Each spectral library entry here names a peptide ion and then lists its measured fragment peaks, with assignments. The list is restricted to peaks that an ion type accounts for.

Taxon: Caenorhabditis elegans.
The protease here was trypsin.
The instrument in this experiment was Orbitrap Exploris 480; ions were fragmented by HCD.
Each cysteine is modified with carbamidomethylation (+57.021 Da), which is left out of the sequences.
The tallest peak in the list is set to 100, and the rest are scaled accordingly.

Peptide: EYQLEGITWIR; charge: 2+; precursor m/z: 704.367
```
136.075 ... 27 = imm(Y)
175.119 ... 34 = y1
265.118 ... 46 = a2
275.102 ... 32 = b2-H2O
293.112 ... 37 = b2
403.158 ... 60 = b3-H2O
421.169 ... 35 = b3
549.310 ... 38 = y9-H2O^2
745.433 ... 99 = y6
874.477 ... 100 = y7
987.562 ... 72 = y8
```
Estimated confidence: confident, 99%

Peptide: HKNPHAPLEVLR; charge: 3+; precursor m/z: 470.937
```
158.091 ... 4 = y1-NH3
175.118 ... 15 = y1
183.149 ... 10 = int. PL-CO
207.124 ... 2 = int. PH-CO
209.102 ... 3 = int. HA
211.143 ... 7 = int. PL
230.617 ... 2 = b4-NH3^2
235.117 ... 6 = int. PH
266.159 ... 3 = b2
307.660 ... 24 = b5^2
334.173 ... 2 = b6-H2O^2
334.668 ... 2 = b6-NH3^2
340.186 ... 4 = int. PLE
343.178 ... 56 = b6^2
349.158 ... 2 = int. NPH
362.192 ... 3 = b3-H2O
363.727 ... 37 = y6^2
380.201 ... 4 = b3
387.270 ... 9 = y3
391.707 ... 2 = b7^2
399.241 ... 3 = y7^2
420.197 ... 2 = int. NPHA
439.251 ... 4 = int. PLEV
448.248 ... 2 = b8^2
467.774 ... 3 = y8^2
477.252 ... 4 = b4
516.310 ... 27 = y4
562.305 ... 2 = b10^2
586.315 ... 2 = a5
614.312 ... 4 = b5
629.395 ... 19 = y5
637.372 ... 3 = y11^2
637.870 ... 4 = y11^2+i
657.350 ... 3 = a6
667.336 ... 3 = b6-H2O
668.331 ... 2 = b6-NH3
685.343 ... 8 = b6
709.431 ... 4 = y6-NH3
726.446 ... 100 = y6
797.484 ... 23 = y7
934.533 ... 3 = y8
1031.595 ... 3 = y9
```
Estimated confidence: confident, 99%

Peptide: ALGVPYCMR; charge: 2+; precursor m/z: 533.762
```
136.076 ... 4 = imm(Y)
157.133 ... 34 = a2
175.119 ... 6 = y1
185.128 ... 26 = b2
197.127 ... 2 = int. VP
242.149 ... 40 = b3
313.222 ... 14 = a4
341.215 ... 2 = b4
363.656 ... 11 = y5^2
421.150 ... 3 = int. PYC
449.160 ... 2 = y3-NH3
466.187 ... 2 = y3
709.279 ... 5 = y5-NH3
726.302 ... 100 = y5
825.369 ... 2 = y6
882.392 ... 24 = y7
```
Estimated confidence: confident, 99%